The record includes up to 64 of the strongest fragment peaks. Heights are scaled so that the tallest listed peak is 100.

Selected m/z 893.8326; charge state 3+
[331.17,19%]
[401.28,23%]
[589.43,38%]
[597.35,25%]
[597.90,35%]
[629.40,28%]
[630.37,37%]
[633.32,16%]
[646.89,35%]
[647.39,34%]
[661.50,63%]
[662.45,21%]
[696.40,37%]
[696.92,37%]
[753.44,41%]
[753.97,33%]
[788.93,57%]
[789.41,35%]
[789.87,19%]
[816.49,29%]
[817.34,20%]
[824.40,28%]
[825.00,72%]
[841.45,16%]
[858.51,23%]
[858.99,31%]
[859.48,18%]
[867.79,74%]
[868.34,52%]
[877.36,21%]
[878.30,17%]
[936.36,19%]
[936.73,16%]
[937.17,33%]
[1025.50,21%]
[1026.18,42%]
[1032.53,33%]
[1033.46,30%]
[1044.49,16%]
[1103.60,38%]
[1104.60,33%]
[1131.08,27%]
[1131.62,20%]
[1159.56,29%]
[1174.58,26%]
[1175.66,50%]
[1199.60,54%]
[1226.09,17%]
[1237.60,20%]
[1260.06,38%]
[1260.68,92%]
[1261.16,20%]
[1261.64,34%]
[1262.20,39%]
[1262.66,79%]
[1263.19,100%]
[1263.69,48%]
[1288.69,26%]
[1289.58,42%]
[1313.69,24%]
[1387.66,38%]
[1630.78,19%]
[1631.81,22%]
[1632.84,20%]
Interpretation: [TMTpro]-DIK[TMTpro]VEVVNAASEADAVEVGR
Est. probability: 0.99
Runners-up: nothing close
Molecular formula: C103[13C]14H197N27[15N]4O39; Matched intensity: 30%; Organism: Streptomyces formicae; Residues whose order the peaks leave open: I2-E5, A13-D14, A15-E17, V18-R20
Marked peaks: y3 (331.17); y6 (630.37); y8 (816.49); y10 (1032.53); y11 (1103.60); y12 (1174.58); y13 (1288.69); y14 (1387.66); y19^2+ (1131.08); b5^2+ (597.35); b6^2+ (646.89); b7^2+ (696.40); b8^2+ (753.44); b9^2+ (788.93); b10^2+ (825.00); b11^2+ (867.79); b14^2+ (1025.50); y11 isotope (1104.60)

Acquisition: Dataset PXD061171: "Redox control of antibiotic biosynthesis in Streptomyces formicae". The sample was taken from Streptomyces formicae. Experimental condition: material: whole-cell biomass; medium: SFM agar; time: 5 days growth. For digestion, trypsin was used. Fragment spectra were generated by CID and measured on Orbitrap Eclipse. Fragment tolerance: 0.5 m/z.